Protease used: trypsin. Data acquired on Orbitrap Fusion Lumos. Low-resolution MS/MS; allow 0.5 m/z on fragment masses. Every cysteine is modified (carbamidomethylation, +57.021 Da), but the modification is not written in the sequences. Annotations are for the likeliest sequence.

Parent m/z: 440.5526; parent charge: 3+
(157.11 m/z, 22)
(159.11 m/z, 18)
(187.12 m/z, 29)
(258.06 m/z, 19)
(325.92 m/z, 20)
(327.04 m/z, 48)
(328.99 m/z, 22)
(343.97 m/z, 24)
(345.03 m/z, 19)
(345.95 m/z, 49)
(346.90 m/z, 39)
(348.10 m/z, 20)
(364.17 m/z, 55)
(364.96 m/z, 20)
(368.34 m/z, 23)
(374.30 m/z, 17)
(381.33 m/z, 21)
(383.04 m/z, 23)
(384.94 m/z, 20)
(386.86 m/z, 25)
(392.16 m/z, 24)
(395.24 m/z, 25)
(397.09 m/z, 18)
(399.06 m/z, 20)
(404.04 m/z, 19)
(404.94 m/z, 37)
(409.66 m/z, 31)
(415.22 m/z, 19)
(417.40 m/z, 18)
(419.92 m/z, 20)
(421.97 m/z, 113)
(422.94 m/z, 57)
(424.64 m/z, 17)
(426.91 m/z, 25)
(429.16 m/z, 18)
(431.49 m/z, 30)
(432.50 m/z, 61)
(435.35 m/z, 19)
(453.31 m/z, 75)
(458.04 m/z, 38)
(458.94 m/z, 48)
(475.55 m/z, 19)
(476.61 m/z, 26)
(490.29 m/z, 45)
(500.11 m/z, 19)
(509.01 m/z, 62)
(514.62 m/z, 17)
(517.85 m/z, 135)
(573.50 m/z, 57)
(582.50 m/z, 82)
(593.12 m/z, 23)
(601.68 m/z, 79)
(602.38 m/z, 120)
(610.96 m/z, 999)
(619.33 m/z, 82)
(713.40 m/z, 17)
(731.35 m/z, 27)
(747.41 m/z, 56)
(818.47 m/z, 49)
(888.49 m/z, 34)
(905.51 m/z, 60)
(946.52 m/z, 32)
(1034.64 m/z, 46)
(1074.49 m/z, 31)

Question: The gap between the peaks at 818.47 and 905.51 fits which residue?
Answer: The separation is 87.04, consistent with serine (S) at residue mass 87.03.

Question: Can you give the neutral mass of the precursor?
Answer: Using (m/z − 1.00728) × 3, the mass is 1318.636 Da.

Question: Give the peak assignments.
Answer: 490.29 y4; 619.33 y5 +E; 747.41 y6 +K; 818.47 y7 +A; 409.66 y7 2+; 905.51 y8 +S; 453.31 y8 2+; 1034.64 y9 +E; 517.85 y9 2+; 582.50 y10 2+ +E; 610.96 y11 2+ +G; 157.11 b2 +VG; 415.22 b4 +EE; 888.49 y8-NH3

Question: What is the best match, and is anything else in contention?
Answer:
- VGEESAKESQQK 99%

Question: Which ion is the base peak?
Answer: The ion at m/z 610.96 is y11 2+, corresponding to the last 11 residues (GEESAKESQQK), charge 2+.